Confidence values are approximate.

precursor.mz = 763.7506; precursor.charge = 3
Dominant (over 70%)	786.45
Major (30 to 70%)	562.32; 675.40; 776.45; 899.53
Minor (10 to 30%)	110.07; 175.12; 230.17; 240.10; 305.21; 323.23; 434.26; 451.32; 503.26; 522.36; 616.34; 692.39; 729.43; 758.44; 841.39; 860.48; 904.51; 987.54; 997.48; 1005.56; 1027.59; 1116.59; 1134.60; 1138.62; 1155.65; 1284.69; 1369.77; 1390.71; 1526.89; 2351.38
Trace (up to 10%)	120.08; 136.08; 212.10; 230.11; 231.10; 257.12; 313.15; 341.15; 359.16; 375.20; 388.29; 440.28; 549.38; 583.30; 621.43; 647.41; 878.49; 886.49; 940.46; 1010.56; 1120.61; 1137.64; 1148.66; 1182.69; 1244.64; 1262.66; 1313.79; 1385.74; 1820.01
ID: (tmtpro)-EQLTQTEQQLGLIQAER - 99%
PTMs: a TMTpro tag on the N-terminus | Elemental formula: C91[13C]7H166N26[15N]2O34 | Calculated mass: 2288.2297 Da | Precursor error: +0.1 ppm | Bond coverage: 15 of 16
Assigned peaks:
175.12 y1
375.20 y3
503.26 y4
616.34 y5
729.43 y6
786.45 y7
899.53 y8
1027.59 y9
1155.65 y10
1284.69 y11
1385.74 y12
434.26 b1
562.32 b2
675.40 b3
776.45 b4
904.51 b5
1005.56 b6
1134.60 b7
1262.66 b8
1390.71 b9
1010.56 y9-NH3
1137.64 y10-H2O
1138.62 y10-NH3
758.44 b4-H2O
886.49 b5-H2O
987.54 b6-H2O
1116.59 b7-H2O
1244.64 b8-H2O
647.41 a3
212.10 TQ-H2O internal
230.11 TQ internal
231.10 TE internal
257.12 QQ internal
341.15 QTE-H2O internal
359.16 QTE internal
305.21 whole tag

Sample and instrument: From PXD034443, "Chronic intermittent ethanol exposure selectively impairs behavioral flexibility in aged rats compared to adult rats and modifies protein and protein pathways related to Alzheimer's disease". Taxonomy: Rattus norvegicus. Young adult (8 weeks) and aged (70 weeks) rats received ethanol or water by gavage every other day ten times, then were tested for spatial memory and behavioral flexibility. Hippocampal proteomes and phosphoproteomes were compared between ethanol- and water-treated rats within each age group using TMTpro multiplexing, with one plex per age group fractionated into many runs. Sample details: material: hippocampus; time: young adult (8 weeks old at start); tmt mix: ethanol gavage and water gavage rats; fraction: 16. Proteolytic enzyme: trypsin. Recorded on Q Exactive HF.